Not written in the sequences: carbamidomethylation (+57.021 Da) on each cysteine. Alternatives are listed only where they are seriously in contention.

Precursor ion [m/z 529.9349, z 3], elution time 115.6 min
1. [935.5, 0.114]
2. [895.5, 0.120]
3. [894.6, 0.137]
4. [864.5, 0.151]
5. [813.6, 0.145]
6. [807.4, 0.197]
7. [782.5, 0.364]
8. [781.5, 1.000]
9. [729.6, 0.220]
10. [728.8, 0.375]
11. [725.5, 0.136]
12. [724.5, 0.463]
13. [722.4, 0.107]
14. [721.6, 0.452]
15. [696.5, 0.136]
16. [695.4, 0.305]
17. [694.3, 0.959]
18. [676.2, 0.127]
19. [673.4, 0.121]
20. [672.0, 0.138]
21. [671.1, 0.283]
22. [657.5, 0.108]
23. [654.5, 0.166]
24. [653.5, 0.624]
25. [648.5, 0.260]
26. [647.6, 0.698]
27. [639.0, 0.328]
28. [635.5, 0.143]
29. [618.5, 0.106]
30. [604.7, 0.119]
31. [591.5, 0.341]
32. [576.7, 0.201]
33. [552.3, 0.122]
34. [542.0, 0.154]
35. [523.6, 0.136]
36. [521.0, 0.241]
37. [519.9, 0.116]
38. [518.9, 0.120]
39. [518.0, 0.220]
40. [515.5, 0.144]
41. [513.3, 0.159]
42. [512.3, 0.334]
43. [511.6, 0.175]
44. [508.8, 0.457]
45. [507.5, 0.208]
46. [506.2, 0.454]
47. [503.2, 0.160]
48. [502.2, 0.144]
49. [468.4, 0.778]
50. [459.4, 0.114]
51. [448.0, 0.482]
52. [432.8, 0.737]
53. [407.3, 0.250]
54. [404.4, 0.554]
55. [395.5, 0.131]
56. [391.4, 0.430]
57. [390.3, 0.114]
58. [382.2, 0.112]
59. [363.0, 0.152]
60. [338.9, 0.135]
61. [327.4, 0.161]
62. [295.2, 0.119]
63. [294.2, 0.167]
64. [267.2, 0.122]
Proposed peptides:
1. MYSPSQIGAFVLM(+15.99)K (prob. 99%)
Modifications: oxidation on M13
Precursor error: -0.5 ppm
Share of listed intensity explained: 66%
Backbone bonds with an ion: 11 of 13
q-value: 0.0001
Neutral mass: 1586.783 Da
Stretches of unproven order: P4-Q6
Interpreted peaks:
294.2	y2
407.3	y3
506.2	y4
653.5	y5
327.4	y5^2
724.5	y6
781.5	y7
391.4	y7^2
894.6	y8
448.0	y8^2
647.6	y12^2
728.8	y13^2
382.2	b3
694.3	b6
807.4	b7
404.4	b7^2
864.5	b8
432.8	b8^2
935.5	b9
468.4	b9^2
542.0	b10^2
591.5	b11^2
721.6	b13^2
390.3	y3-NH3
635.5	y5-H2O
459.4	b9-H2O^2
267.2	a2
654.5	y5 iso1
695.4	b6 iso1
725.5	y6 iso1
782.5	y7 iso1

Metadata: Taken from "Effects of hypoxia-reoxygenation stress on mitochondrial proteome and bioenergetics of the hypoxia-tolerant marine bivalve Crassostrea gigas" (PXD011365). Sample species: Magallana gigas. The sample: material: gill mitochondria; extract: phosphoprotein-enriched mitochondrial proteins. Proteolysis: trypsin. Spectra were acquired by CID fragmentation. Low-resolution MS/MS; allow 0.5 m/z on fragment masses.